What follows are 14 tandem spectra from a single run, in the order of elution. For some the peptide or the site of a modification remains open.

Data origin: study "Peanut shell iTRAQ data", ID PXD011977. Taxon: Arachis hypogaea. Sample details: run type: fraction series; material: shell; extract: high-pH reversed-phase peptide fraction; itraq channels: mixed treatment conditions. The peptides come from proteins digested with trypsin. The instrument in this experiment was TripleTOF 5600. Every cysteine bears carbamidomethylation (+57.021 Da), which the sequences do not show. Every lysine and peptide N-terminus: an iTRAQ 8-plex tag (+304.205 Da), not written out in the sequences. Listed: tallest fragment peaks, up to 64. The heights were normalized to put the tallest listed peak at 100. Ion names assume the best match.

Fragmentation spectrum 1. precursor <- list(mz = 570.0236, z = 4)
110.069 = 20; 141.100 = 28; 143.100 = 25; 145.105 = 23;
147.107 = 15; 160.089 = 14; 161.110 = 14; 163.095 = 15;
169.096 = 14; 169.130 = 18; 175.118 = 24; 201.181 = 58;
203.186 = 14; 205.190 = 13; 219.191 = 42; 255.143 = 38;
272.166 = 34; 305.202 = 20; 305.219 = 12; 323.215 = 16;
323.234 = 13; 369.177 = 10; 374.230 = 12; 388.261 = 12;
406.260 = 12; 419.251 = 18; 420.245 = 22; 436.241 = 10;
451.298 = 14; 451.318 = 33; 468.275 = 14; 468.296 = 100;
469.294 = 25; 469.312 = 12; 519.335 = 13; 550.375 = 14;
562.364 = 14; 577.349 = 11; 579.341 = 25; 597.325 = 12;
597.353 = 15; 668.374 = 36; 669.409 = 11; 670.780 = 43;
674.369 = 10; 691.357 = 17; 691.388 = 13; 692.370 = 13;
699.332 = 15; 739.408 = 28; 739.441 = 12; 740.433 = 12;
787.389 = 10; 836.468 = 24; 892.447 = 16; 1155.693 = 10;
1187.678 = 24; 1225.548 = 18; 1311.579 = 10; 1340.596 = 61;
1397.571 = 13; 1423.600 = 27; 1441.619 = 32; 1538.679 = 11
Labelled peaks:
y1	175.12
y4	468.30
y5	597.33
y6	668.37
y7	739.41
y8	836.47
b1	420.25
b3	691.36
b5	892.45
b8	1225.55
b9	1340.60
b9^2	670.78
b10	1441.62
b11	1538.68
y2-NH3	255.14
b10-H2O	1423.60
internal-PAAE	369.18
Candidates, best first:
1. DRN(deam)SNMDSDTPAAEPVPR (0.55)
2. DRNSN(deam)MDSDTPAAEPVPR (0.45)
The doubt is over which residue is modified.

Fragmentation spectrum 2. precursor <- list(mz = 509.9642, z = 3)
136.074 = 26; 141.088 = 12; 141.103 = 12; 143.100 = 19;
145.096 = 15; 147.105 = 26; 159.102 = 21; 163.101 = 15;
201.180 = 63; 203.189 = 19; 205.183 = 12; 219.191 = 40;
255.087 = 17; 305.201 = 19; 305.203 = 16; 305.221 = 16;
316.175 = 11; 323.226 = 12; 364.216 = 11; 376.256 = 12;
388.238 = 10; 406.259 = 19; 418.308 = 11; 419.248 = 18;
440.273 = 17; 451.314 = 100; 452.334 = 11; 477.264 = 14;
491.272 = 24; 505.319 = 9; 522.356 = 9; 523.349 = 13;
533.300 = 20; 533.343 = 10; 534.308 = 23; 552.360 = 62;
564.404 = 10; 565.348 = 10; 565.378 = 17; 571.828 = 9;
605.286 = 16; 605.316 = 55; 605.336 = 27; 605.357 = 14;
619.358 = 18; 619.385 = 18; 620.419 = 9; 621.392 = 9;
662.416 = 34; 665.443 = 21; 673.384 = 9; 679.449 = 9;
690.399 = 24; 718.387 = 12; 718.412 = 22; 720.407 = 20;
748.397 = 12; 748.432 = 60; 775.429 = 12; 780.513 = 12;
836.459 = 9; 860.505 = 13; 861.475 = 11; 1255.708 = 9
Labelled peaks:
y1	451.31
y3	662.42
b1	376.26
b2	491.27
b3	605.32
b4	718.41
Candidates, best first:
1. ADNIFPNK selected as M+1 (0.98)

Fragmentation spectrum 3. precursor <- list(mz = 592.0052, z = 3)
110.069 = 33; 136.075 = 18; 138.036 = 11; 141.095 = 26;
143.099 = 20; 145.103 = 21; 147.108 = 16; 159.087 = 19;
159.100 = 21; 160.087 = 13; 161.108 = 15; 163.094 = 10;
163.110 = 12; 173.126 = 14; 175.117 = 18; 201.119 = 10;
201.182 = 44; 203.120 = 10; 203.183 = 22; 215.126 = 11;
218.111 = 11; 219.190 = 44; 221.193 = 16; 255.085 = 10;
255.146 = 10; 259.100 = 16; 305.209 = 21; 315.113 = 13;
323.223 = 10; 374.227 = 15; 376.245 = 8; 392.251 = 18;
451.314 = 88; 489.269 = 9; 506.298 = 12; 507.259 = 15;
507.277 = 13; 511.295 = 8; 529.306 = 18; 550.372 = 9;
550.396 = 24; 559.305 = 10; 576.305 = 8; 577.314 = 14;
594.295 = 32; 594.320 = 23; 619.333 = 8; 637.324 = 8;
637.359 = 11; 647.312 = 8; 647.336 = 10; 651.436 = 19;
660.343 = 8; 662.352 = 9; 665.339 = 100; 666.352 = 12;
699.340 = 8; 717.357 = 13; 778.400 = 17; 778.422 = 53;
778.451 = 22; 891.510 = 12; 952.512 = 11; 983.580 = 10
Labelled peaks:
y1	451.31
y2	550.40
y3	651.44
b1	392.25
b2	507.28
b3	594.30
b4	665.34
b5	778.42
b6	891.51
b2-H2O	489.27
b4-H2O	647.34
Candidates, best first:
1. SDSALLCATVK selected as M+1 (0.99)

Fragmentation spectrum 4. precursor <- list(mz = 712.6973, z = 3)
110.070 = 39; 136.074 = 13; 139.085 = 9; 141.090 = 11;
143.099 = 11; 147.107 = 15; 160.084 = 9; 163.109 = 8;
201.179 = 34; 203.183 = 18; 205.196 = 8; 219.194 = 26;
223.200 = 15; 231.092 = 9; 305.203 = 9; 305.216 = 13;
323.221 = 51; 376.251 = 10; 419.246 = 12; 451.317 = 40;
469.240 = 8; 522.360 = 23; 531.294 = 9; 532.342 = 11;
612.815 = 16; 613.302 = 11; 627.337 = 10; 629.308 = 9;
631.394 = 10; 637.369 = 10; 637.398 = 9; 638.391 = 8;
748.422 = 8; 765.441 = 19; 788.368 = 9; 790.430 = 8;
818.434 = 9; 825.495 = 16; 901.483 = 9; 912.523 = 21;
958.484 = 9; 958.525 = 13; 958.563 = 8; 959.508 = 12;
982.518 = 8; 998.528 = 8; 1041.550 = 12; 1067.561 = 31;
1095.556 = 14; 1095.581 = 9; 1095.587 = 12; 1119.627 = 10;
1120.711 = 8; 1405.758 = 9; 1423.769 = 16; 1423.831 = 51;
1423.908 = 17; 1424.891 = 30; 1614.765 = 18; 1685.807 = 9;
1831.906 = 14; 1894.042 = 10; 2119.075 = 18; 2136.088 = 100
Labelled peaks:
y1	451.32
y2	522.36
y3	637.40
y4	765.44
y5	912.52
y6	1041.55
b6	901.48
b7	958.48
b8	1095.56
b9^2	612.82
b12	1614.77
b13	1685.81
y4-NH3	748.42
imm H	110.07
intact tag	305.22
Candidates, best first:
1. Q(-nh3)MPGSLGHEFQDAK (0.65)
2. something else (0.35)

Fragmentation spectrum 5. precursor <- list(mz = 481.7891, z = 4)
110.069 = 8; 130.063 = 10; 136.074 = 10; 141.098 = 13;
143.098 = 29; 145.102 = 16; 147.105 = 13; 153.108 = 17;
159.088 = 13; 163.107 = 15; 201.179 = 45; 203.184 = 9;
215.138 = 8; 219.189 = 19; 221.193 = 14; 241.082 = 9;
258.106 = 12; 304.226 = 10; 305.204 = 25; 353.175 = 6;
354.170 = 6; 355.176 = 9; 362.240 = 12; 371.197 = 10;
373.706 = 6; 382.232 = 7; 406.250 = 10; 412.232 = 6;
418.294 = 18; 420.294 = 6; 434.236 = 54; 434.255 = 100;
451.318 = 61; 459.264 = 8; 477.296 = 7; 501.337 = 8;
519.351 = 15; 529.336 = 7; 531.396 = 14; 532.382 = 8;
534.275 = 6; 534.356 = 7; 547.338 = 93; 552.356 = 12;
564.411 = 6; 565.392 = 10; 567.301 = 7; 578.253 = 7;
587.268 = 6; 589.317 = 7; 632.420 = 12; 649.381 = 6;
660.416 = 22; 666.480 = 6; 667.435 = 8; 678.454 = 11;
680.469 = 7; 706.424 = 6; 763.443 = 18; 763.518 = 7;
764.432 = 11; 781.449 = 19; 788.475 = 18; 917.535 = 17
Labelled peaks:
y1	451.32
y2	552.36
b1	434.26
b2	547.34
b3	660.42
b4	788.48
b5	917.54
y2-H2O	534.36
y3-NH3	649.38
b2-H2O	529.34
a2	519.35
a3	632.42
Candidates, best first:
1. EILQEIINNTK selected as M+1 (0.85)
2. EILQEIIN(deam)NTK (0.10)
The 1 Da shift has two readings: isotope or deamidation.

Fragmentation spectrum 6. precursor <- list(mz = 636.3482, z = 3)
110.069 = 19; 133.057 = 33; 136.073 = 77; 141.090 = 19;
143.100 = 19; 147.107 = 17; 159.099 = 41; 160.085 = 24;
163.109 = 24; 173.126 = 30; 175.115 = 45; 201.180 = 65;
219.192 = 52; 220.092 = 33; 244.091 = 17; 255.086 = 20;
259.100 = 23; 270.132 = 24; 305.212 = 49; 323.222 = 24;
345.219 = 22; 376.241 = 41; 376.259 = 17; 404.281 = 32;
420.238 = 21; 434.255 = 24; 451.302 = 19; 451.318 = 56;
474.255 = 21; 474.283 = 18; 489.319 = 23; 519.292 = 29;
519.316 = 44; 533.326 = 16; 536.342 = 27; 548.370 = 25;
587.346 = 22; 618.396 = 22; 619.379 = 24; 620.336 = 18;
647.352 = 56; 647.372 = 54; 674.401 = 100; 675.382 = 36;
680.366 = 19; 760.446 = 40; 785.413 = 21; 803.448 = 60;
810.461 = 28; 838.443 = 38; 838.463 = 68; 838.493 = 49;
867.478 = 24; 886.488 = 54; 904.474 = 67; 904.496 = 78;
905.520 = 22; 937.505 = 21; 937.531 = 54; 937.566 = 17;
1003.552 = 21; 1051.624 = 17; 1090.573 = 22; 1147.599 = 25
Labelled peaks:
y3	345.22
y5	587.35
y8	904.47
y9	1003.55
y10	1090.57
y11	1147.60
b1	404.28
b2	519.32
b3	647.37
b4	760.45
b6	904.50
y7-H2O	785.41
b6-H2O	886.49
a3	619.38
intact tag	305.21
Candidates, best first:
1. VN(deam)QIGSVTESIEAVR (0.98)
Error: -4.5 ppm

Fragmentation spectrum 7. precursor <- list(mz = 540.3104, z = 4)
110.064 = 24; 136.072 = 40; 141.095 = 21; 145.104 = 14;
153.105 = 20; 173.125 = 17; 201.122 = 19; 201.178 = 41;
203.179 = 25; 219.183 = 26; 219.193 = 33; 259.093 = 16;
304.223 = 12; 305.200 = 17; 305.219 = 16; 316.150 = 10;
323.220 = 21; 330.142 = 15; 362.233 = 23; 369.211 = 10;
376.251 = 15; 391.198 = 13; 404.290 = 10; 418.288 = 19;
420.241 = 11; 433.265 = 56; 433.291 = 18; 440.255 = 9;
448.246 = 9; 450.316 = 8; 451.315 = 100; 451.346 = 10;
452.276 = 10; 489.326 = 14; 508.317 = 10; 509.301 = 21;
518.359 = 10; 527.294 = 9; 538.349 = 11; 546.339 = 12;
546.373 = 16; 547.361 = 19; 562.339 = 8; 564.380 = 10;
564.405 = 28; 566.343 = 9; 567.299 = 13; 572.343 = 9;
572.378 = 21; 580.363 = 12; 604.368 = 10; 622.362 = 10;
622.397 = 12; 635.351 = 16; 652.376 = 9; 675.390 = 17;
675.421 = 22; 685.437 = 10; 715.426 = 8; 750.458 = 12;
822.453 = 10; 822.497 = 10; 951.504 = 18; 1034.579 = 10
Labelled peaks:
y1	451.32
y2	564.41
b1	433.27
b3	675.39
b4	822.45
b5	951.50
y2-NH3	547.36
a2	518.36
internal-TVD	316.15
Candidates, best first:
1. QIEFETVDVDLIK selected as M+1 (0.99)

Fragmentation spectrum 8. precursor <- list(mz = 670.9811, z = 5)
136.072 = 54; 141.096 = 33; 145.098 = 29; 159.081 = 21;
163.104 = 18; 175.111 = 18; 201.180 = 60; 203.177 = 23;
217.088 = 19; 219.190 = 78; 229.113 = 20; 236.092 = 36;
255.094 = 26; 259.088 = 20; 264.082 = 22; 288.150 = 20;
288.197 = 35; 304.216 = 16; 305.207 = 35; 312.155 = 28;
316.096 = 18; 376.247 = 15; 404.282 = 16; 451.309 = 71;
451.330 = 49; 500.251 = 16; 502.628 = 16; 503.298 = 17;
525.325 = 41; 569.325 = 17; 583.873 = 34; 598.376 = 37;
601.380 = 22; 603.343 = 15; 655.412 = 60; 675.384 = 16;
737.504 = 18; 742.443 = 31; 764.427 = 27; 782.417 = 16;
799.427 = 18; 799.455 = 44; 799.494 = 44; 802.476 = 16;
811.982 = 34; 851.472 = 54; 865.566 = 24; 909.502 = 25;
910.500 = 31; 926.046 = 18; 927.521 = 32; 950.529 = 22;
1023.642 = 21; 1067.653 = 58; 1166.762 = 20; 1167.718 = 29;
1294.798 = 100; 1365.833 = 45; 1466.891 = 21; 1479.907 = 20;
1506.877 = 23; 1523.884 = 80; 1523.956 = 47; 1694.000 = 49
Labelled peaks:
y1	451.31
y2	598.38
y3	655.41
y4	742.44
y5	799.46
y6	927.52
b1	737.50
b2	865.57
b4	1067.65
b5^2	583.87
b6	1294.80
b7	1365.83
b8	1466.89
b9	1523.88
b10^2	811.98
b11	1694.00
y6-H2O	909.50
y6-NH3	910.50
b4-H2O^2	525.33
b9-NH3	1506.88
Candidates, best first:
1. KQTTVQATGVASSLVETIQGSGFK selected as M+1 (0.90)

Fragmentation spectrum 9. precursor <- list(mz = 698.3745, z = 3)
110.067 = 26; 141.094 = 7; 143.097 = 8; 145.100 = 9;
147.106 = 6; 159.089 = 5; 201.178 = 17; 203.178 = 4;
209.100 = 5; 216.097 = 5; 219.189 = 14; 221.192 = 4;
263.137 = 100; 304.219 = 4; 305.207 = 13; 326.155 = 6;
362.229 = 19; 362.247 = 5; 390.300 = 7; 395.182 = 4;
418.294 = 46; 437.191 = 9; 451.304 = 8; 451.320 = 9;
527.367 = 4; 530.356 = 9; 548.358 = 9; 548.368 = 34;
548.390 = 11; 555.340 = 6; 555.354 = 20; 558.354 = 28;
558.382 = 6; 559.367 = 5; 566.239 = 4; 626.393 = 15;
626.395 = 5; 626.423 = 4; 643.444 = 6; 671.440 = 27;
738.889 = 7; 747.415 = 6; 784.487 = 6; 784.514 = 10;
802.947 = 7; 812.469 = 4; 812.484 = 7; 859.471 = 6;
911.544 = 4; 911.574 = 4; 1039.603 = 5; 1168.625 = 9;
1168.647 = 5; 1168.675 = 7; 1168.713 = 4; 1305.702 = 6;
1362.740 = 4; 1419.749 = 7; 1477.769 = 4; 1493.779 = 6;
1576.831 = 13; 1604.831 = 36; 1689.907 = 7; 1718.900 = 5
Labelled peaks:
y2	263.14
b1	418.29
b2	555.35
b3	626.39
b4	812.47
b5	911.54
b6	1039.60
b7	1168.65
b8	1305.70
b9	1362.74
b10	1419.75
b11^2	738.89
b12	1604.83
b13^2	859.47
a1	390.30
a2	527.37
a12	1576.83
internal-HAW	395.18
imm W	159.09
Candidates, best first:
1. IHAWVQEHGGGQIIPF (0.99)
Error: -6.9 ppm
Specificity: one end was not made by the enzyme

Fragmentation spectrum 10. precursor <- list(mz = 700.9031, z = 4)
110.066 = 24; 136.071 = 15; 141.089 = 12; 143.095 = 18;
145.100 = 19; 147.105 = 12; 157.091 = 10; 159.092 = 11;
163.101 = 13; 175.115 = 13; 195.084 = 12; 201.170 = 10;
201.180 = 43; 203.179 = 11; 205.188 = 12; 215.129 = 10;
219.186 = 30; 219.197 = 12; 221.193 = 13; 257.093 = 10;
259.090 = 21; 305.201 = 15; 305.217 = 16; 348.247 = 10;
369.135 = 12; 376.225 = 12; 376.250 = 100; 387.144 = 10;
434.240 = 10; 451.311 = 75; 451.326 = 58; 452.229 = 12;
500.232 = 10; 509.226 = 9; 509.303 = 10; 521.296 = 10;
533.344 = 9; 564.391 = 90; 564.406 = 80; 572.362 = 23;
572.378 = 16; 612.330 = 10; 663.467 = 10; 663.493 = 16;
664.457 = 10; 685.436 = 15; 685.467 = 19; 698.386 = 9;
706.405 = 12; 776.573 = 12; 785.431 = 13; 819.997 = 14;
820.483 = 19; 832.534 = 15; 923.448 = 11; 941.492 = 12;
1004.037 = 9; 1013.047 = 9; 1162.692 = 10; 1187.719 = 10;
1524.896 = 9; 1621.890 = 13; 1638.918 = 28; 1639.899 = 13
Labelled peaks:
y1	451.31
y2	564.41
y3	663.47
y4	776.57
y8	1162.69
b1	376.25
b3	572.38
b4	685.47
b5	832.53
b9	1187.72
b11^2	706.41
b12	1524.90
b13	1638.92
b17^2	1013.05
b13-NH3	1621.89
b17-H2O^2	1004.04
internal-HSLN	452.23
intact tag	305.22
Candidates, best first:
1. APVLFQGIGHSLNPSN(deam)SLVLK (0.70)
2. APVLFQGIGHSLN(deam)PSNSLVLK (0.20)
3. APVLFQGIGHSLNPSNSLVLK selected as M+1 (0.05)

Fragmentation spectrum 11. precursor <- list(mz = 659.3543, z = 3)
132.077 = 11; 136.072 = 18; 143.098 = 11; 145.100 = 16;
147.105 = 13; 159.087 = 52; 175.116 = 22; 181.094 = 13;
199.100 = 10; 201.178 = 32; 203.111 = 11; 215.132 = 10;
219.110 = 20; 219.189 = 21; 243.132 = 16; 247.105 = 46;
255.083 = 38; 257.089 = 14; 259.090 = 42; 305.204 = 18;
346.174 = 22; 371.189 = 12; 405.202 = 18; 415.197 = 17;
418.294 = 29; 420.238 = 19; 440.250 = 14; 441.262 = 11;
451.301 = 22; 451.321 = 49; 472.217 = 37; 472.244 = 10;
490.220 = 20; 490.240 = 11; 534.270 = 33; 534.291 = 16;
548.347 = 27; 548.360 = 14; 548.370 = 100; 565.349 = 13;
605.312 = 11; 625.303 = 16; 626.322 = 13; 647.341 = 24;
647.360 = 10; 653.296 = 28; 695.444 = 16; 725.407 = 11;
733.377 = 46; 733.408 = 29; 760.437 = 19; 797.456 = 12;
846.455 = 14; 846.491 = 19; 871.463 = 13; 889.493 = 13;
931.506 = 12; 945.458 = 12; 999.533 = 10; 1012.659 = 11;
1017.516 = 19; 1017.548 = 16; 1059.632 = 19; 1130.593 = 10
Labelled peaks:
y1	175.12
y3	405.20
y3^2	203.11
y5	647.34
y8	1017.52
y9	1130.59
b1	420.24
b2	534.29
b3	605.31
b4	733.38
b5	846.46
y7-NH3	871.46
Candidates, best first:
1. N(deam)NAQILEQLLETER (0.95)
Error: -6.0 ppm

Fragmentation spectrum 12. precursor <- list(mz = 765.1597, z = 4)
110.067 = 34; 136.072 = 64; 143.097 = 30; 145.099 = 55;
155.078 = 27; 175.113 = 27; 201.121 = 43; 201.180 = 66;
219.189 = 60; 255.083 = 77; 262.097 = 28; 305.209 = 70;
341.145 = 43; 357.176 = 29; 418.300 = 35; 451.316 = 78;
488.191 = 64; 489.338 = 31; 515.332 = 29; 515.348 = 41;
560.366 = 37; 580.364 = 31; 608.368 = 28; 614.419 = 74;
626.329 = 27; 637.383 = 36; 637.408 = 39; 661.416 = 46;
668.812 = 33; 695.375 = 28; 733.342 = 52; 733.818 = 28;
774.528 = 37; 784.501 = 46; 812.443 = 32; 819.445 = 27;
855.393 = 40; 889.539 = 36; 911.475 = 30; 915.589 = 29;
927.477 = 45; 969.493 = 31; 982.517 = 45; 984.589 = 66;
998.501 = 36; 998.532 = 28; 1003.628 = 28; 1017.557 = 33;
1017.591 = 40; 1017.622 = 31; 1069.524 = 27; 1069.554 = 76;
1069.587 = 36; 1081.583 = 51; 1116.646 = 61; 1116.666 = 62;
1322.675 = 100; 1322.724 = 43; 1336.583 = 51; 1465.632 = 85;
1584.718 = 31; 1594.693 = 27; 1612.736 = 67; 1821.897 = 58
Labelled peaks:
y5	626.33
y7	812.44
y8	927.48
y9	998.50
y10	1069.52
y13	1322.68
b2	515.35
b3	614.42
b6	915.59
b5-H2O	784.50
b7-H2O	984.59
Candidates, best first:
1. PLVTSLSLYDIAGTPGVAADVSHVNTR (0.90)
Error: -11.5 ppm
Specificity: one end was not made by the enzyme

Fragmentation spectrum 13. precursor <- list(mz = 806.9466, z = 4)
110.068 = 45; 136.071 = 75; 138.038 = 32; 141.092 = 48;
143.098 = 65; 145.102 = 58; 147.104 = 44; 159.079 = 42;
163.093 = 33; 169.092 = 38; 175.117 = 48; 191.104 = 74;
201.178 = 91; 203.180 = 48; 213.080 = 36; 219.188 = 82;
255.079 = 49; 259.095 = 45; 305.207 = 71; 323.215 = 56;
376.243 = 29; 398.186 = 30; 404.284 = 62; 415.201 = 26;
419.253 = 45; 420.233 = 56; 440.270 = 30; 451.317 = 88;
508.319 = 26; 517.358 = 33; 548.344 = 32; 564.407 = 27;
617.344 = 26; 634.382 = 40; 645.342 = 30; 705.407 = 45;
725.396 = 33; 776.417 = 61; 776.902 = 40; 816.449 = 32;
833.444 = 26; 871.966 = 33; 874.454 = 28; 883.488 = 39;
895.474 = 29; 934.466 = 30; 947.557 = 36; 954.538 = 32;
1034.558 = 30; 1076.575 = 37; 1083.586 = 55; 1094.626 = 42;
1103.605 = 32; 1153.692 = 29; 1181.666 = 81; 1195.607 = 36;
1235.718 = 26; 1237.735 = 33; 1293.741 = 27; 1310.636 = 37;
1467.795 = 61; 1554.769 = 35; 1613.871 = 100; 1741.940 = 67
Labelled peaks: nothing assigned
Candidates, best first: unknown

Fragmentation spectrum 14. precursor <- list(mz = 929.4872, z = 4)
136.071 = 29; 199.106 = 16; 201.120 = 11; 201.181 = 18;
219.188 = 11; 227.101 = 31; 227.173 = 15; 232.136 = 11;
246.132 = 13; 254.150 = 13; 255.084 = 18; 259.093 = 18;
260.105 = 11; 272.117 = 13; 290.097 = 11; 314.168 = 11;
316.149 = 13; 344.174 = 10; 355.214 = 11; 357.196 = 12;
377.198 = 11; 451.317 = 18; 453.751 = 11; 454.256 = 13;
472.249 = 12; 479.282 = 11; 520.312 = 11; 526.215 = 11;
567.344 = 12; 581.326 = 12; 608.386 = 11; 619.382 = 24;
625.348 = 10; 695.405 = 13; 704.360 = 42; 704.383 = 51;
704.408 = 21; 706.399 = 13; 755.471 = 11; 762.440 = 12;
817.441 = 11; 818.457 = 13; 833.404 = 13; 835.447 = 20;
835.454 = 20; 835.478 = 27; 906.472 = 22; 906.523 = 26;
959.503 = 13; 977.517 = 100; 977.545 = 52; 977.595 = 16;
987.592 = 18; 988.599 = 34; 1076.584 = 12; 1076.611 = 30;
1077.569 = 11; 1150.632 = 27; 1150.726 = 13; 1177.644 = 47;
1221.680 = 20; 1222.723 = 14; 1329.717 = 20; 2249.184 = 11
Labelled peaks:
y2	232.14
y6	704.38
y7	817.44
y10	1150.63
y11	1221.68
b3	520.31
b4	619.38
b6	835.45
b7	906.47
b8	977.52
b9	1076.58
b10	1177.64
y6-NH3^2	344.17
b8-H2O	959.50
b21-H2O	2249.18
internal-SSD	290.10
internal-VTD	316.15
Candidates, best first:
1. TGGVTDAAVTSTLLGTVESSDLIAYGLIPEFVGR selected as M+1 (0.90)